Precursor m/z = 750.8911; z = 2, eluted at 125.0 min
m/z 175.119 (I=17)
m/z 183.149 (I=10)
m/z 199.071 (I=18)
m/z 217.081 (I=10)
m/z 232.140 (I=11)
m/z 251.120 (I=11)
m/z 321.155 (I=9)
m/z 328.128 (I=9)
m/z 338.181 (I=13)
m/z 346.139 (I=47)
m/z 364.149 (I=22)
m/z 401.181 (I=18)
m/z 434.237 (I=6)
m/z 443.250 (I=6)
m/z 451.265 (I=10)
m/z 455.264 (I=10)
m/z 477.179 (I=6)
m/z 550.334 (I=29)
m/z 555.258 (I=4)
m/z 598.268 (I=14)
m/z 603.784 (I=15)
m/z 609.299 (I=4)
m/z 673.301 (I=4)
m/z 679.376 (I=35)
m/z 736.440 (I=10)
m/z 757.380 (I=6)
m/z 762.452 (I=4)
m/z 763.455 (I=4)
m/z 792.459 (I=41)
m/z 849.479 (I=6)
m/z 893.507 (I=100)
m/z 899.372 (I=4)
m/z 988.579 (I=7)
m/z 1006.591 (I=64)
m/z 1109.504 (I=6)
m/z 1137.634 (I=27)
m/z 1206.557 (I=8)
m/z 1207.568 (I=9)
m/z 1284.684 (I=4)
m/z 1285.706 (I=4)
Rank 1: ESFMLTIEVLYR
Estimated confidence: secure
Molecular formula: C69H109N15O20S; Calculated mass: 1499.7694 Da; Precursor mass error: -1.2 ppm; Cleavages seen: 10 of 11; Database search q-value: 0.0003; Neutral mass: 1499.768 Da; Residues the ladder does not order: E1-S2
Ion assignments: 175.119 y1; 338.181 y2; 451.265 y3; 550.334 y4; 679.376 y5; 792.459 y6; 893.507 y7; 1006.591 y8; 1137.634 y9; 217.081 b2; 364.149 b3; 321.155 y2-NH3; 434.237 y3-NH3; 988.579 y8-H2O; 199.071 b2-H2O; 346.139 b3-H2O; 477.179 b4-H2O; 443.250 int TIEV

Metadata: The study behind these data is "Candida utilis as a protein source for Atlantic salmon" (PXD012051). Species: Salmo salar. The sample: material: blood plasma. The digestion used trypsin. Acquisition instrument: Q Exactive.